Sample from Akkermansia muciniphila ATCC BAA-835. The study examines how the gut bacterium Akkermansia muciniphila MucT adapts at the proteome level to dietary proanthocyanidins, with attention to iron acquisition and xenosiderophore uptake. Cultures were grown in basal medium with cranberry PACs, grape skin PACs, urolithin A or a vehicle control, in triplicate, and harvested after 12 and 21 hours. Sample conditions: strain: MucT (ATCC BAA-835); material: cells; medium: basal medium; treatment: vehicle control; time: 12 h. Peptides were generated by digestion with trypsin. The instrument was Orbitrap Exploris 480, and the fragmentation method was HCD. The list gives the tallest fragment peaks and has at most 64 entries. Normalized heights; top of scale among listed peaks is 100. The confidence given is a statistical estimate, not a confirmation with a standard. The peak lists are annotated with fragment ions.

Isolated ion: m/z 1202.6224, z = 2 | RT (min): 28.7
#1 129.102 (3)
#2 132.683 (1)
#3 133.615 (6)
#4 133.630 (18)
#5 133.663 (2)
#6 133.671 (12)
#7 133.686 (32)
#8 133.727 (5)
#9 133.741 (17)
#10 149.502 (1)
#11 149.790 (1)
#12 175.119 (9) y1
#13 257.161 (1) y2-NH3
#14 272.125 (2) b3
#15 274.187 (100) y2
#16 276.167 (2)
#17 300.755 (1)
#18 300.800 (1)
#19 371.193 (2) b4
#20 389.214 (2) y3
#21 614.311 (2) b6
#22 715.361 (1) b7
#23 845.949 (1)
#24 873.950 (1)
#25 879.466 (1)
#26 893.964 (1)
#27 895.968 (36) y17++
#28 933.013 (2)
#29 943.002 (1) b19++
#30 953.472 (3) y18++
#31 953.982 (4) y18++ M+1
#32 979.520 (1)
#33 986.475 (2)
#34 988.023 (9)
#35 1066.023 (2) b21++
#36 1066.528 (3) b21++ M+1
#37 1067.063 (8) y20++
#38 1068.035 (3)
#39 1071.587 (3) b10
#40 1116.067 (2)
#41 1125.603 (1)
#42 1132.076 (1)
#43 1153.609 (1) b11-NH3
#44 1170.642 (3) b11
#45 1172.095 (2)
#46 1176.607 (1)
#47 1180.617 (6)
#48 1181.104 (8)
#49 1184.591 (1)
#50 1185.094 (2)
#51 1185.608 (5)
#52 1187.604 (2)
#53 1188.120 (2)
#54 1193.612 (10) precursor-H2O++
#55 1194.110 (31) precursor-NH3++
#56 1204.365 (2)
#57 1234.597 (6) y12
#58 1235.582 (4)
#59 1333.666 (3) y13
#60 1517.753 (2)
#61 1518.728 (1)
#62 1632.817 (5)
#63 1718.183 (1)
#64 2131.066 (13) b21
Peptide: AAEVKDTSLRVPSGCTGIVMDVR (near certain, 99%)
PTMs: none; Calculated mass: 2403.2250 Da; Intensity explained: 59%; Backbone bonds with an ion: 11 of 22; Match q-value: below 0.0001; Neutral mass: 2403.230 Da